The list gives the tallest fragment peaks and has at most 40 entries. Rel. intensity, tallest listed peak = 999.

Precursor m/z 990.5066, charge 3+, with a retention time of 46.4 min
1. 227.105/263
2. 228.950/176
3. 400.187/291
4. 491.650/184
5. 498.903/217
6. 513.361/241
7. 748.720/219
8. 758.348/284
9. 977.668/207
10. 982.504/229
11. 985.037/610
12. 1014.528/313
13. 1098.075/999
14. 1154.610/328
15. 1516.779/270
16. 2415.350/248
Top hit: GNLDFDLPEPEILFNLQGEAEDIRPK
Conf.: 0.90
Theoretical neutral mass: 2968.4818 Da | Error: +5.4 ppm | Bond coverage: 7 of 25 | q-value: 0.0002 | From protein: Ribonuclease R (rnr, A0A4P6HIZ6) | Protein positions: 427-452 | Order not fixed by the main ion series: G1-D4, F5-D6, P8-E9, P10-L13, F14-Q17, G18-D22, I23-K26
What each peak is: 227.105 (internal-PE), 400.187 (b4+), 513.361 (y4+), 758.348 (b7-NH3+), 985.037 (y17++), 1014.528 (y9+), 1098.075 (y19++), 1154.610 (y20++), 1516.779 (y13+)

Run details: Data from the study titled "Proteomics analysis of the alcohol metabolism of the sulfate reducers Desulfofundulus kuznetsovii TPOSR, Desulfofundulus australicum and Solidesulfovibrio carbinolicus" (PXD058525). Experimental condition: material: cells; genotype: wild type; treatment: electron donor: ethanol; dose: 20 mM; medium: sulfate basal medium with cobalt and vitamin B12; time: mid-exponential phase. Digestion protease: trypsin. Which instrument and fragmentation? Orbitrap Exploris 480 and HCD.